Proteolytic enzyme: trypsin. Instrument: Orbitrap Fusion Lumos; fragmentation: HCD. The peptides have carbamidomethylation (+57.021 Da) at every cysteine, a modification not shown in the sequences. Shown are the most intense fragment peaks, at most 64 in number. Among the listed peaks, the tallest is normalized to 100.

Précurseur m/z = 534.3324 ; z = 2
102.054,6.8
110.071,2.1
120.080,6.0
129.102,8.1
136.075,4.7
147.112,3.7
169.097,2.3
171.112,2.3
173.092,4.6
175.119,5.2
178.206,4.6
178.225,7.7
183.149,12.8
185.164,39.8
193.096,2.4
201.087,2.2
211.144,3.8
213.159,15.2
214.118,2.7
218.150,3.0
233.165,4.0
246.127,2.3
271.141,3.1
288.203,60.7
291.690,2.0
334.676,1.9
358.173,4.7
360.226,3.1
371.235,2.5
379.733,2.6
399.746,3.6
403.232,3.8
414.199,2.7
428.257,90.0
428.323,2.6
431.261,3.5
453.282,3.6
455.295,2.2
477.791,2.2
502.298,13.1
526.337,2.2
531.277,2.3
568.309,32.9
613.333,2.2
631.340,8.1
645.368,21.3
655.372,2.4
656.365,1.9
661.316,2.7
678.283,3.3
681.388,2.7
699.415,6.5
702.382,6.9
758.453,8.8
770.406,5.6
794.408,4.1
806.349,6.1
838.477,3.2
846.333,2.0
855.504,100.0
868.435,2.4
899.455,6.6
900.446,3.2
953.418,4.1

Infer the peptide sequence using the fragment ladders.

The 2+ precursor at m/z 534.3324 corresponds to a neutral mass of 1066.650 Da.

y ions: C-terminus first, starting mass water plus a proton (19.018):
y1 175.119: +156.101 = R
y2 288.203: +113.084 = L/I
y3 403.232: +115.029 = D
y ion 645.368: +242.136 = possibly E + L/I, or K + N
y ion 758.453: +113.085 = L/I
y ion 855.504: +97.051 = P
Subtracting the last y ion from MH+: 212.15 = possibly L/I + V

These steps get as far as (212.15 Da)PL(242.136 Da)DLR, leaving the gaps open. Any L could be I.

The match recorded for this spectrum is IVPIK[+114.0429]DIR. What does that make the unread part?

212.15: IV, 212.152 by calculation
242.136: K[+114.0429], 242.138 by calculation
The peptide's calculated mass is 1066.650 Da.

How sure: firm, 99%
Peak labels: 175.119 is y1, 288.203 is y2, 403.232 is y3, 645.368 is y4, 758.453 is y5, 379.733 is y5^2, 855.504 is y6, 428.257 is y6^2, 477.791 is y7^2, 213.159 is b2, 838.477 is y6-NH3, 185.164 is a2, 183.149 is int(PI-CO), 211.144 is int(PI), 358.173 is int(K[+114.0429]D), 453.282 is int(PIK[+114.0429]), 568.309 is int(PIK[+114.0429]D)